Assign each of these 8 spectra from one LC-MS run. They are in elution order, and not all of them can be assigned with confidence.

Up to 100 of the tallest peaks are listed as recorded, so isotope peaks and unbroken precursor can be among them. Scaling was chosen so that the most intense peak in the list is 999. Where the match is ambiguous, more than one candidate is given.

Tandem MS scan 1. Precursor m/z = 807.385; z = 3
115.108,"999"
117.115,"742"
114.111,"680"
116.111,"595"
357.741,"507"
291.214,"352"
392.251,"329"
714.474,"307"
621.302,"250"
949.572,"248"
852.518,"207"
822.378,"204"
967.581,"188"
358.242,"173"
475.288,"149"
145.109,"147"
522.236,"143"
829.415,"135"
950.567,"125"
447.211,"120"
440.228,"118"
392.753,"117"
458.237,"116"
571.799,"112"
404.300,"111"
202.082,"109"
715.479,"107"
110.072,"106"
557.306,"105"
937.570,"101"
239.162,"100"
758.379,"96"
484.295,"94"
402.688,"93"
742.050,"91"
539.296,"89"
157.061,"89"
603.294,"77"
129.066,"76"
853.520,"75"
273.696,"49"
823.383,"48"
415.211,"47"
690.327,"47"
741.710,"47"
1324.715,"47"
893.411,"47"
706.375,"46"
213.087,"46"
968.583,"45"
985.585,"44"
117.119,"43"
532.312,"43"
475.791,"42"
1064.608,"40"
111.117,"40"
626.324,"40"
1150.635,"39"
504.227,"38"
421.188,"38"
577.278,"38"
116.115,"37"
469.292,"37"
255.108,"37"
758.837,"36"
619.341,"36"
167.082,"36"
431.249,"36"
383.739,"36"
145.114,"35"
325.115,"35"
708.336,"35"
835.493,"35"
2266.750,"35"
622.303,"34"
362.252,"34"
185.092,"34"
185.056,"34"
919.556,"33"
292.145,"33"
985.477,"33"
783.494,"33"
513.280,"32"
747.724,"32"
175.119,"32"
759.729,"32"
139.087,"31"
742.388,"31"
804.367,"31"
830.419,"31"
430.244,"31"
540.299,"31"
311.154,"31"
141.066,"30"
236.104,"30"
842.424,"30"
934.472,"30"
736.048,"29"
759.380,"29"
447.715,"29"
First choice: [iTRAQ4plex]-M[Oxidation]ETVSNASSSSNPSS[Phospho]PGRIK[iTRAQ4plex] - 98%
What each peak is: reporter ion (114.111); reporter ion (115.108); reporter ion (116.111); reporter ion (116.115); reporter ion (117.115); reporter ion (117.119); cleaved tag (145.109); y_1 (291.214); b_1 (292.145); y_5(2+) (357.741); y_5(2+) iso1 (358.242); y_6-98(2+) (392.251); y_6-98(2+) iso1 (392.753); y_2 (404.300); b_2 (421.188); b_3-64 (458.237); y_8-98(2+) (484.295); b_3-18 (504.227); b_3 (522.236); b_4-64 (557.306); b_4-18 (603.294); b_4 (621.302); b_4 iso1 (622.303); b_5-18 (690.327); b_5 (708.336); y_5 (714.474); y_5 iso1 (715.479); b_6-64 (758.379); b_6-64 iso1 (759.380); y_6-98 (783.494); b_6-18 (804.367); b_6 (822.378); b_6 iso1 (823.383); b_7-64 (829.415); b_7-64 iso1 (830.419); b_7 (893.411); y_8-98 (967.581); y_8-98 iso1 (968.583)

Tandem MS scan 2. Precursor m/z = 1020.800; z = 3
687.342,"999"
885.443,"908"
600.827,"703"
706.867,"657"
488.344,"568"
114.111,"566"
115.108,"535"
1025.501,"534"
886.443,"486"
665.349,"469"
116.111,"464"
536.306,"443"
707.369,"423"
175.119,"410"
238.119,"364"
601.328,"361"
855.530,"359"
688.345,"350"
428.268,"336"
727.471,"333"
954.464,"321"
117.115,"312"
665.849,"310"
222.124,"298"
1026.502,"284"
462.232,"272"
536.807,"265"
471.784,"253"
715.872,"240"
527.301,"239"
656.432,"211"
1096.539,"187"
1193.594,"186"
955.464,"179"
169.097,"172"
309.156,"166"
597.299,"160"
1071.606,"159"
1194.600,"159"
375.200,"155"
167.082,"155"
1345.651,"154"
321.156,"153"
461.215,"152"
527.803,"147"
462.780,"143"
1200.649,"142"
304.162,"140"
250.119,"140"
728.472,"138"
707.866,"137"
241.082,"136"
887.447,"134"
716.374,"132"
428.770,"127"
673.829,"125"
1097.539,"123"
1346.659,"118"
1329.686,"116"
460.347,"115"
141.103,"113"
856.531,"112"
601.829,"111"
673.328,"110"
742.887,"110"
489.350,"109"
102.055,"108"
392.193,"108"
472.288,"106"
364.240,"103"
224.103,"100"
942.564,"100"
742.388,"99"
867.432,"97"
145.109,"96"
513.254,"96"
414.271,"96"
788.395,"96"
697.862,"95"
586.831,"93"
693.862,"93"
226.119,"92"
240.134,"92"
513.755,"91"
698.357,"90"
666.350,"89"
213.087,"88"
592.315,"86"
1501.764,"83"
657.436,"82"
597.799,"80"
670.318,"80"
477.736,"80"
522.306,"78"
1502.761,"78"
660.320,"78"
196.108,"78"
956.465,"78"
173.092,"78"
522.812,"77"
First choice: [iTRAQ4plex]-AK[iTRAQ4plex]PAAQSEEETATS[Phospho]PAAS[Phospho]PTPQSAER - 85%; or [iTRAQ4plex]-AK[iTRAQ4plex]PAAQSEEETAT[Phospho]SPAAS[Phospho]PTPQSAER - 5%
The site of the modification is ambiguous.
What each peak is for the first candidate: immonium E (102.055); reporter ion (114.111); reporter ion (115.108); reporter ion (116.111); reporter ion (117.115); int(PA-28) (141.103); cleaved tag (145.109); int(PA) (169.097); int(TA) (173.092); y_1 (175.119); int(PQ) (226.119); int(PAA) (240.134); y_2 (304.162); b_5(2+) (364.240); y_3 (375.200); b_6(2+) (428.268); b_6(2+) iso1 (428.770); a_2 (460.347); y_4 (462.232); b_7-18(2+) (462.780); b_7(2+) (471.784); b_7(2+) iso1 (472.288); y_9-98(2+) (477.736); b_2 (488.344); b_2 iso1 (489.350); y_10-98(2+) (513.254); y_10-98(2+) iso1 (513.755); b_8-18(2+) (527.301); b_8-18(2+) iso1 (527.803); b_8(2+) (536.306); b_8(2+) iso1 (536.807); b_9-17(2+) (592.315); y_12-98(2+) (597.299); y_12-98(2+) iso1 (597.799); b_9(2+) (600.827); b_9(2+) iso1 (601.328); b_9(2+) iso2 (601.829); b_4 (656.432); b_4 iso1 (657.436); b_10(2+) (665.349); b_10(2+) iso1 (665.849); b_10(2+) iso2 (666.350); y_6-17 (670.318); y_6 (687.342); y_6 iso1 (688.345); b_11-18(2+) (706.867); b_11-18(2+) iso1 (707.369); b_11-18(2+) iso2 (707.866); b_11(2+) (715.872); b_11(2+) iso1 (716.374); b_5 (727.471); b_5 iso1 (728.472); b_12-18(2+) (742.388); b_12-18(2+) iso1 (742.887); y_7 (788.395); b_6 (855.530); b_6 iso1 (856.531); y_8-18 (867.432); y_8 (885.443); y_8 iso1 (886.443); y_8 iso2 (887.447); b_7 (942.564); y_9-98 (954.464); y_9-98 iso1 (955.464); y_9-98 iso2 (956.465); y_10-98 (1025.501); y_10-98 iso1 (1026.502); b_8 (1071.606); y_11-98 (1096.539); y_11-98 iso1 (1097.539); y_12-98 (1193.594); y_12-98 iso1 (1194.600); b_9 (1200.649); b_10 (1329.686); b_12 (1501.764); b_12 iso1 (1502.761)

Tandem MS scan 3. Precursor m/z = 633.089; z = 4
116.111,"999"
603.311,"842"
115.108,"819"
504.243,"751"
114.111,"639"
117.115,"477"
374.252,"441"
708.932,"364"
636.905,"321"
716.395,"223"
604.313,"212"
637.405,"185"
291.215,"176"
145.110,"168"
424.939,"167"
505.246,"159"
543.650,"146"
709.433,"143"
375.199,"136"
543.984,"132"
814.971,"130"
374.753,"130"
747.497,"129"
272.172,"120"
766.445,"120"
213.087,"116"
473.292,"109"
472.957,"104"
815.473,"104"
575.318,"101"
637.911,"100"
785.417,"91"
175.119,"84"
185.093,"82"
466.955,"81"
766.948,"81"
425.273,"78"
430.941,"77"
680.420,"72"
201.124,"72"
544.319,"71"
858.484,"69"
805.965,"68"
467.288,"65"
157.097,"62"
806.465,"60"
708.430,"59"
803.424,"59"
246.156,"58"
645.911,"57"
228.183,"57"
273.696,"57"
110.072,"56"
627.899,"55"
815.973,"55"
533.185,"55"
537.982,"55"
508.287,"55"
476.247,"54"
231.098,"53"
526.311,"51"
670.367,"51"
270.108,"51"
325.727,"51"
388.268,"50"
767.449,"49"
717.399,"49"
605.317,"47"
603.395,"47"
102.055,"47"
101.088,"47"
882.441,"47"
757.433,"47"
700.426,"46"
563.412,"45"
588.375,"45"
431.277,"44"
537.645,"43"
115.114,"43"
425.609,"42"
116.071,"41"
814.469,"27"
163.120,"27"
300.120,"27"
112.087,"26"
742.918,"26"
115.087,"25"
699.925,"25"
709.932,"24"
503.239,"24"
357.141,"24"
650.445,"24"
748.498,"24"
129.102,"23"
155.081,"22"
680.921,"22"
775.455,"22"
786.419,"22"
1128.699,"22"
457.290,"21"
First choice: [iTRAQ4plex]-TEEVLSPDGSPSK[iTRAQ4plex]S[Phospho]PSK[iTRAQ4plex]K[iTRAQ4plex] - 98%
What each peak is: immonium E (102.055); reporter ion (114.111); reporter ion (115.108); reporter ion (115.114); reporter ion (116.111); reporter ion (117.115); cleaved tag (145.110); int(SP-28) (157.097); int(SP) (185.093); int(LS) (201.124); int(PD) (213.087); b_1 (246.156); int(PDG) (270.108); y_2-17(2+) (273.696); y_1 (291.215); int(SPD) (300.120); y_3(2+) (325.727); int(SPDG) (357.141); y_4(2+) (374.252); y_4(2+) iso1 (374.753); b_2 (375.199); int(PSK[iTRAQ4plex]) (457.290); a_3 (476.247); b_3 (504.243); b_3 iso1 (505.246); int(SPSK[iTRAQ4plex]) (544.319); y_2 (563.412); a_4 (575.318); y_7-98(2+) (588.375); b_4 (603.311); b_4 iso1 (604.313); b_4 iso2 (605.317); y_8-98(2+) (636.905); y_8-98(2+) iso1 (637.405); y_8-98(2+) iso2 (637.911); y_3 (650.445); y_9-98(2+) (680.420); y_9-98(2+) iso1 (680.921); y_10-98(2+) (708.932); y_10-98(2+) iso1 (709.433); y_10-98(2+) iso2 (709.932); b_5 (716.395); b_5 iso1 (717.399); y_4 (747.497); y_4 iso1 (748.498); y_11-98(2+) (766.445); y_11-98(2+) iso1 (766.948); y_11-98(2+) iso2 (767.449); b_6-18 (785.417); b_6-18 iso1 (786.419); b_6 (803.424); y_12-98(2+) (814.971); y_12-98(2+) iso1 (815.473); y_12-98(2+) iso2 (815.973); y_13-98(2+) (858.484)

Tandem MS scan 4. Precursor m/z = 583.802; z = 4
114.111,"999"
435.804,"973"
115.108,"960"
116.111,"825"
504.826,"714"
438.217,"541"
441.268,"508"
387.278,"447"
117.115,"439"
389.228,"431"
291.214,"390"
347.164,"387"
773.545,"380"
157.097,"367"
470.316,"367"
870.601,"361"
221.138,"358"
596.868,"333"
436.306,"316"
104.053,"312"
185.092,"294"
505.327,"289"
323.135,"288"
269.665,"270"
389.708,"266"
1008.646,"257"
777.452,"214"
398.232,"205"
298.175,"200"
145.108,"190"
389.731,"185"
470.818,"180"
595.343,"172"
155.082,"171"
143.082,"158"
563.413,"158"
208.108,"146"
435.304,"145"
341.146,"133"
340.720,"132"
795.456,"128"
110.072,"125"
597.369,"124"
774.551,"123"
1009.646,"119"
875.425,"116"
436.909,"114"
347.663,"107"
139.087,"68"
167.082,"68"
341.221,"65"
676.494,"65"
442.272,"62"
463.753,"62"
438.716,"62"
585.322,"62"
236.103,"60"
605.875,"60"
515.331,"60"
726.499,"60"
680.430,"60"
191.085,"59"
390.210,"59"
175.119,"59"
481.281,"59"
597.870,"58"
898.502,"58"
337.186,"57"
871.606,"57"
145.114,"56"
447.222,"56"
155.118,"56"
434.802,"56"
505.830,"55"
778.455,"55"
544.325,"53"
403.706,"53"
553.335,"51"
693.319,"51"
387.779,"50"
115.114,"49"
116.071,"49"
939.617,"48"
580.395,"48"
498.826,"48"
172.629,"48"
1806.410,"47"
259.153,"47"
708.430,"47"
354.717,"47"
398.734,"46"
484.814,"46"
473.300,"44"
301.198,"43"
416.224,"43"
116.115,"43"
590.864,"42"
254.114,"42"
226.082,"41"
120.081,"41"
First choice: [iTRAQ4plex]-RAS[Phospho]PGLSMPSSS[Phospho]PPIK[iTRAQ4plex]K[iTRAQ4plex] - 95%
What each peak is: immonium M (104.053); reporter ion (114.111); reporter ion (115.108); reporter ion (115.114); reporter ion (116.111); reporter ion (116.115); reporter ion (117.115); cleaved tag (145.108); int(PG) (155.082); int(PS-28) (157.097); int(PS-18) (167.082); int(PS) (185.092); b_3-98(2+) (221.138); b_4-98(2+) (269.665); y_1 (291.214); b_5-98(2+) (298.175); b_5(2+) (347.164); b_5(2+) iso1 (347.663); b_6-98(2+) (354.717); y_4(2+) (387.278); y_4(2+) iso1 (387.779); b_7-98(2+) (398.232); b_7-98(2+) iso1 (398.734); b_6(2+) (403.706); y_5(2+) (435.804); y_5(2+) iso1 (436.306); y_9(3+) (436.909); b_7-18(2+) (438.217); b_7-18(2+) iso1 (438.716); b_3-98 (441.268); b_3-98 iso1 (442.272); b_7(2+) (447.222); b_8-98(2+) (463.753); y_6-98(2+) (470.316); y_6-98(2+) iso1 (470.818); y_2 (563.413); int(PPIK[iTRAQ4plex]) (580.395); b_5-98 (595.343); y_9-98(2+) (605.875); y_3 (676.494); b_5 (693.319); b_6-98 (708.430); y_4 (773.545); y_4 iso1 (774.551); b_7-98 (795.456); y_5 (870.601); y_5 iso1 (871.606); b_7-18 (875.425); y_6-98 (939.617)

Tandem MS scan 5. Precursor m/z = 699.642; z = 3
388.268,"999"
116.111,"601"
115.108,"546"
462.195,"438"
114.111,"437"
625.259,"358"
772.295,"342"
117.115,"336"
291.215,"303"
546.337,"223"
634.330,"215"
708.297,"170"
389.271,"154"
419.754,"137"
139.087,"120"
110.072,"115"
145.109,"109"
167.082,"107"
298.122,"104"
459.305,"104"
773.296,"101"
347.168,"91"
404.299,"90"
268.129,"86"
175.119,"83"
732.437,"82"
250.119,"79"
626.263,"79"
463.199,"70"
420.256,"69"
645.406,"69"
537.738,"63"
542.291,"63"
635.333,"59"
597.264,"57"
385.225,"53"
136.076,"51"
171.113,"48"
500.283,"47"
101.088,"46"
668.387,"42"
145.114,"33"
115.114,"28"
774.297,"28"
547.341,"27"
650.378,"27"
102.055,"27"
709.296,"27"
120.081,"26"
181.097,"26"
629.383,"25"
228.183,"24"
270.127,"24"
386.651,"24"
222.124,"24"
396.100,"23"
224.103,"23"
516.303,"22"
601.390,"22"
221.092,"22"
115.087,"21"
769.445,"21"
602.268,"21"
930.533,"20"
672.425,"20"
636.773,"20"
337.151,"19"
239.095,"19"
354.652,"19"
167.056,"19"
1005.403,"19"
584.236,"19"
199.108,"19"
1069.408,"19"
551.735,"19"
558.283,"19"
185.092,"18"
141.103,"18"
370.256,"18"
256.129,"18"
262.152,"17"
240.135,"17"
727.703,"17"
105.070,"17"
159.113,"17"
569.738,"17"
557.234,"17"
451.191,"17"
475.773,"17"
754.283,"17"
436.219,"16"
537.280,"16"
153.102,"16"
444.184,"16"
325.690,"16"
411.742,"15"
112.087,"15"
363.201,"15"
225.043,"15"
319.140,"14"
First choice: [iTRAQ4plex]-SDDYM[Oxidation]PMS[Phospho]PTSVSAPK[iTRAQ4plex] - 98%
What each peak is: reporter ion (114.111); reporter ion (115.108); reporter ion (115.114); reporter ion (116.111); reporter ion (117.115); immonium Y (136.076); cleaved tag (145.109); int(PT-28) (171.113); int(PT-18) (181.097); int(PT) (199.108); int(SAP) (256.129); y_1 (291.215); b_2 (347.168); y_2-18 (370.256); y_2 (388.268); y_2 iso1 (389.271); int(PMS[Phospho]) (396.100); b_3-18 (444.184); y_3 (459.305); b_3 (462.195); b_3 iso1 (463.199); y_9-98(2+) (500.283); y_4 (546.337); y_4 iso1 (547.341); a_4 (597.264); b_4 (625.259); b_4 iso1 (626.263); y_5 (645.406); b_5-64 (708.297); b_5-64 iso1 (709.296); y_6 (732.437); b_5-18 (754.283); b_5 (772.295); b_5 iso1 (773.296); b_5 iso2 (774.297); y_8 (930.533); b_8-98 (1069.408)

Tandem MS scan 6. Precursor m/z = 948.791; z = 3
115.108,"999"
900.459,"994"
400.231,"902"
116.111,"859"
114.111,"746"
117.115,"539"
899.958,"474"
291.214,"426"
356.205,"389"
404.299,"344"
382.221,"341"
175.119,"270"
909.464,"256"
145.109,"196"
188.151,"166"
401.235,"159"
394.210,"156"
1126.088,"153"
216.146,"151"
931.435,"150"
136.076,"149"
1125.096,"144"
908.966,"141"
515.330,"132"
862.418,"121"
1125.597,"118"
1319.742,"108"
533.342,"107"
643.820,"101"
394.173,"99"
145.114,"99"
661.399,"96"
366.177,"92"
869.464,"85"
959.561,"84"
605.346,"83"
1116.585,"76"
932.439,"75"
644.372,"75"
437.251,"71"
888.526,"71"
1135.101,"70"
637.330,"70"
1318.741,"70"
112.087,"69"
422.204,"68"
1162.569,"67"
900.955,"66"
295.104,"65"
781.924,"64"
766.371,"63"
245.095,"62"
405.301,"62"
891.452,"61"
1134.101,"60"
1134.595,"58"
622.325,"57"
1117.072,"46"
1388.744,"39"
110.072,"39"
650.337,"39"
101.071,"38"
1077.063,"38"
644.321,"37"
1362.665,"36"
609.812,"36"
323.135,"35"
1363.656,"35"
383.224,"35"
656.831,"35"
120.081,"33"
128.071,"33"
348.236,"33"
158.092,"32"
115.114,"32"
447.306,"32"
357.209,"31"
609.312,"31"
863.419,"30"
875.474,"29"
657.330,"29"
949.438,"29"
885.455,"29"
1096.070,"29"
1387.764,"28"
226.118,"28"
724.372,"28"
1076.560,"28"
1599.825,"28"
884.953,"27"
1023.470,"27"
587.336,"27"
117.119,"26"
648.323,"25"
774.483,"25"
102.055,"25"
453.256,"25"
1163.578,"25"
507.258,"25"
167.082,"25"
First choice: [iTRAQ4plex]-ATT[Phospho]PPNQGRPDS[Phospho]PVYANLQELK[iTRAQ4plex] - 90%; or [iTRAQ4plex]-AT[Phospho]TPPNQGRPDS[Phospho]PVYANLQELK[iTRAQ4plex] - 10%
The site of the modification is ambiguous.
What each peak is for the first candidate: immonium Q (101.071); immonium E (102.055); immonium R-17 (112.087); reporter ion (114.111); reporter ion (115.108); reporter ion (115.114); reporter ion (116.111); reporter ion (117.115); reporter ion (117.119); immonium Y (136.076); cleaved tag (145.109); a_1 (188.151); b_1 (216.146); y_1 (291.214); b_3-98 (400.231); b_3-98 iso1 (401.235); y_2 (404.299); y_2 iso1 (405.301); y_3-18 (515.330); y_3 (533.342); y_4-17 (644.372); int(PPNQGR) (650.337); y_4 (661.399); y_5 (774.483); y_6 (888.526); y_7 (959.561); y_18-98(2+) (1076.560); y_18-98(2+) iso1 (1077.063); y_19-98(2+) (1125.096); y_19-98(2+) iso1 (1125.597); y_10 (1318.741); y_10 iso1 (1319.742); y_11-98 (1387.764)

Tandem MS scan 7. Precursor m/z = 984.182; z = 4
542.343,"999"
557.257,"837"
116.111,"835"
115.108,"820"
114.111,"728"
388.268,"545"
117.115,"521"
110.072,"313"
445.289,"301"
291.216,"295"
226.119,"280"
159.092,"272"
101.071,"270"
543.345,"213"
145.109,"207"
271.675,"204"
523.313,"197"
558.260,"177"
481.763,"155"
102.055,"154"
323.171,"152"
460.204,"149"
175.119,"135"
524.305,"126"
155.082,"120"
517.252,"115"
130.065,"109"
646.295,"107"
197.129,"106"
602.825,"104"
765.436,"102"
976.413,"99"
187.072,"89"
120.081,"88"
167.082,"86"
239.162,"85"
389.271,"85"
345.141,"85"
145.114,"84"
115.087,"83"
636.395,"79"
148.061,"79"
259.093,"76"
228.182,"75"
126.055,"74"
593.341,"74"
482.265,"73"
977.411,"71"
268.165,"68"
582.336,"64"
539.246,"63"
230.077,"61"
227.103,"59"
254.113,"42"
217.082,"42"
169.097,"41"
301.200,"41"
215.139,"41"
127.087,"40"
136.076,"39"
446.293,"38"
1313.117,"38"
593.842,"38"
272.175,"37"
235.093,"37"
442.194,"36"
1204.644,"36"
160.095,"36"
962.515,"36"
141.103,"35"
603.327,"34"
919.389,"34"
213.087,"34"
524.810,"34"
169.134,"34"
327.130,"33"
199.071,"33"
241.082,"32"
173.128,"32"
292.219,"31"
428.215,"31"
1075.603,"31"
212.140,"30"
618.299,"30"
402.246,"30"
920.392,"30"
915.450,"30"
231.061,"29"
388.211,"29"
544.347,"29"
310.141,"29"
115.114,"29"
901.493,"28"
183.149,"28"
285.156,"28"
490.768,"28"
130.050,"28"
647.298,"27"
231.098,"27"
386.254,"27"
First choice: [iTRAQ4plex]-QLHIEGAS[Phospho]LELSDDDTESK[iTRAQ4plex]TS[Phospho]DVNDTQPPQSE - 25%; or [iTRAQ4plex]-QLHIEGAS[Phospho]LELSDDDTES[Phospho]K[iTRAQ4plex]TSDVNDTQPPQSE - 20%; or [iTRAQ4plex]-QLHIEGAS[Phospho]LELSDDDTESK[iTRAQ4plex]T[Phospho]SDVNDTQPPQSE - 15%; or [iTRAQ4plex]-QLHIEGAS[Phospho]LELSDDDT[Phospho]ESK[iTRAQ4plex]TSDVNDTQPPQSE - 10%
The site of the modification is ambiguous.
What each peak is for the first candidate: immonium Q (101.071); immonium E (102.055); immonium H (110.072); reporter ion (114.111); reporter ion (115.108); reporter ion (115.114); reporter ion (116.111); reporter ion (117.115); y_1-18 (130.050); cleaved tag (145.109); y_1 (148.061); y_2-18 (217.082); y_2 (235.093); int(QPP) (323.171); y_3-18 (345.141); b_2 (386.254); y_4-18 (442.194); y_4 (460.204); b_8-98(2+) (481.763); b_8-98(2+) iso1 (482.265); b_3 (523.313); y_5-18 (539.246); y_5 (557.257); y_5 iso1 (558.260); b_10-98(2+) (602.825); b_10-98(2+) iso1 (603.327); b_4 (636.395); b_5 (765.436); b_8-98 (962.515); b_9-98 (1075.603); b_10-98 (1204.644)

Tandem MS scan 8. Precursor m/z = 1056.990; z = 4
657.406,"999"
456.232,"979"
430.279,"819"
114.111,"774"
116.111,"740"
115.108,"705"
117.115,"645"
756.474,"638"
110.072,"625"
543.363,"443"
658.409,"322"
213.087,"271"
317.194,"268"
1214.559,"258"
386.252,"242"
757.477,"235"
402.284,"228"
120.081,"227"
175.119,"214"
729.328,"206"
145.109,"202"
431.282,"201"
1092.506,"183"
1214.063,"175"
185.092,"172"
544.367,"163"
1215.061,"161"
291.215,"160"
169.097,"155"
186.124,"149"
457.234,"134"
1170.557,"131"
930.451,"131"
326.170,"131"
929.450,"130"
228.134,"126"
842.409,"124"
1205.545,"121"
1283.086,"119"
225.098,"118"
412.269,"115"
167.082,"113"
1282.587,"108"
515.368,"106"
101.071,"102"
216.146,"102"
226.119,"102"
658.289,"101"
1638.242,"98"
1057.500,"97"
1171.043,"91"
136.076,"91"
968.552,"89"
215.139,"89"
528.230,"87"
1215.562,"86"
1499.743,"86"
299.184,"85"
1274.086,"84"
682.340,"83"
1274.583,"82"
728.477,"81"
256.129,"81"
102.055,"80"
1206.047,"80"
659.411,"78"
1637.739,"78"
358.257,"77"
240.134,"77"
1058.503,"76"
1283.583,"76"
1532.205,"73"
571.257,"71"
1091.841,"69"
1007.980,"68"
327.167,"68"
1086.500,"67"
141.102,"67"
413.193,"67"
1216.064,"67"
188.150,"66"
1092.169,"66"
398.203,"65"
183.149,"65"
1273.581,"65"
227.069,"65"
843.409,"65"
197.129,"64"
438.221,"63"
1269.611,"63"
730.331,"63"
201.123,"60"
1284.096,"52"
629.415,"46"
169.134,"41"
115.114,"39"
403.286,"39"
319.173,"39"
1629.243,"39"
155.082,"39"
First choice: [iTRAQ4plex]-ATLLNVPDLS[Phospho]DSIHSANAS[Phospho]ERDDISEIQSLASDHSGR - 50%; or [iTRAQ4plex]-ATLLNVPDLSDS[Phospho]IHSANAS[Phospho]ERDDISEIQSLASDHSGR - 25%; or [iTRAQ4plex]-ATLLNVPDLS[Phospho]DSIHS[Phospho]ANASERDDISEIQSLASDHSGR - 10%
The site of the modification is ambiguous.
What each peak is for the first candidate: immonium Q (101.071); immonium E (102.055); immonium H (110.072); reporter ion (114.111); reporter ion (115.108); reporter ion (115.114); reporter ion (116.111); reporter ion (117.115); cleaved tag (145.109); int(VP-28) (169.134); y_1 (175.119); int(PD-28) (185.092); a_1 (188.150); int(VP) (197.129); int(SI) (201.123); int(PD) (213.087); int(TL) (215.139); b_1 (216.146); int(HS) (225.098); int(LN) (228.134); b_2-18 (299.184); b_2 (317.194); y_3 (319.173); int(PDL) (326.170); a_3 (402.284); a_3 iso1 (403.286); b_3-18 (412.269); y_8-17(2+) (413.193); b_3 (430.279); b_3 iso1 (431.282); y_4-18 (438.221); y_4 (456.232); y_4 iso1 (457.234); a_4 (515.368); b_4 (543.363); b_4 iso1 (544.367); y_5 (571.257); a_5 (629.415); b_5 (657.406); y_6 (658.289); b_5 iso1 (658.409); b_5 iso2 (659.411); a_6 (728.477); y_7 (729.328); y_7 iso1 (730.331); b_6 (756.474); b_6 iso1 (757.477); y_8 (842.409); y_8 iso1 (843.409); y_9 (929.450); y_9 iso1 (930.451); b_8 (968.552); y_18(2+) (1007.980); y_23-98(2+) (1214.063); y_23-98(2+) iso1 (1214.559); y_23-98(2+) iso2 (1215.061); y_23-98(2+) iso3 (1215.562); y_14 (1499.743)

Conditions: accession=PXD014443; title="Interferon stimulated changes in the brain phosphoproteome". The sample was prepared from Mus musculus. Experimental condition: material: primary astrocytes; extract: singly phosphorylated peptides; fraction: 2. The proteins were cleaved with trypsin. The instrument in this experiment was Q Exactive.